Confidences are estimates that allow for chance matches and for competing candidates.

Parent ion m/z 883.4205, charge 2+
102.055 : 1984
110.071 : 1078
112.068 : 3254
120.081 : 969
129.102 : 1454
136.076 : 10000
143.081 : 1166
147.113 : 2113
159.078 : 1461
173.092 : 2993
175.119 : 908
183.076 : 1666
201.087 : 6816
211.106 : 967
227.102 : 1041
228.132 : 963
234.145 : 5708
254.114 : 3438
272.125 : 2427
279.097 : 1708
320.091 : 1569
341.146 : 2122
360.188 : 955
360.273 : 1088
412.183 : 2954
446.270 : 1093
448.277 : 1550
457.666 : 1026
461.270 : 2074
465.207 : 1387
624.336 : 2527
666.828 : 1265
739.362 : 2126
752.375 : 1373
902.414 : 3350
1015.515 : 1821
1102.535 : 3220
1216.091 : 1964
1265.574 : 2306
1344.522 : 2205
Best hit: EAAASAYSLYDYNISK - 99%
Formula: C79H116N18O28
Monoisotopic mass: 1764.8206 Da
Error: +3.3 ppm
Explained intensity: 69%
Protein match: Alpha-amylase (TPE_0144, S5ZRJ3)
Protein positions: 369-384
Neutral mass: 1764.826 Da
Peak identities:
- Y immonium, 136.076
- b2, 201.087
- y2, 234.145
- b3-H2O, 254.114
- y7, 902.414
- y9, 1102.535
- a2, 173.092
- b5-H2O, 412.183
- y5, 624.336
- b3, 272.125
- y6, 739.362
- y1, 147.113
- y4, 461.270
- a1, 102.055
- y8, 1015.515
- int YD, 279.097
- b2-H2O, 183.076
- int AS, 159.078
- y1-H2O, 129.102
- int AA, 143.081
- int NI, 228.132

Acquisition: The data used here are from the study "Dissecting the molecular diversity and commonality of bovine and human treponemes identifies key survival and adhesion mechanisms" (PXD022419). The sample: organism: Treponema pedis; material: cell pellet. Digest: trypsin. The experiment used Q Exactive as its mass spectrometer.